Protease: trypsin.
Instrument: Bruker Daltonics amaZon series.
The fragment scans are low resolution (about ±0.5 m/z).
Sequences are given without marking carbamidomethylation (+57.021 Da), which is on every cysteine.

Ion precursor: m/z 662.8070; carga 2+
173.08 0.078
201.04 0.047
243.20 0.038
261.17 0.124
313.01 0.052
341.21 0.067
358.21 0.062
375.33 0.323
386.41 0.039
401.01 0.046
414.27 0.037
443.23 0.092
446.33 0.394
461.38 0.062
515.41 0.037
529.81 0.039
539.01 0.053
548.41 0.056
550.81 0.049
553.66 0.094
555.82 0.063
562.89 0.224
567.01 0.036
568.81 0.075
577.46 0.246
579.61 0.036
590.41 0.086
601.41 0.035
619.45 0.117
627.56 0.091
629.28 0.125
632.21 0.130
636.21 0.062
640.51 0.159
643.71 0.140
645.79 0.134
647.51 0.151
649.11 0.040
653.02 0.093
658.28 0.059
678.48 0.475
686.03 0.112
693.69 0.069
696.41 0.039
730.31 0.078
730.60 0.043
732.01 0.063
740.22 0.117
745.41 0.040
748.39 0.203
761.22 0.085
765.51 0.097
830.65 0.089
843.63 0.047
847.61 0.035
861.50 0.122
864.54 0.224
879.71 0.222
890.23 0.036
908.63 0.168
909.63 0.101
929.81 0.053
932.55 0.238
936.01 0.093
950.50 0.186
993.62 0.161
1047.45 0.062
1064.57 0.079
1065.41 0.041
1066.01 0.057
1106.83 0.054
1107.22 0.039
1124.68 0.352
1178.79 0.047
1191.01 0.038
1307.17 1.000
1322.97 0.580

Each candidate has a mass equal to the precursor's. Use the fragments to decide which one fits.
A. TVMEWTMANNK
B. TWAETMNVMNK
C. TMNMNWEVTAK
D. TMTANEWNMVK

Option: A; peptide: TVMEWTMANNK. b and y ions with a match: 17 for A, 3 for B, 3 for C and 1 for D.

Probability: 99%
Peak identities:
y2-H2O 243.20
y2 261.17
y3 375.33
b4-H2O 443.23
y4 446.33
b4 461.38
y9++ 562.89
y5 577.46
a5 619.45
b5 647.51
y6 678.48
b6-H2O 730.60
b6 748.39
y7-NH3 847.61
b7-H2O 861.50
y7 864.54
b8-H2O 932.55
b8 950.50
y8 993.62
b9 1064.57
b9 iso1 1065.41
y9 1124.68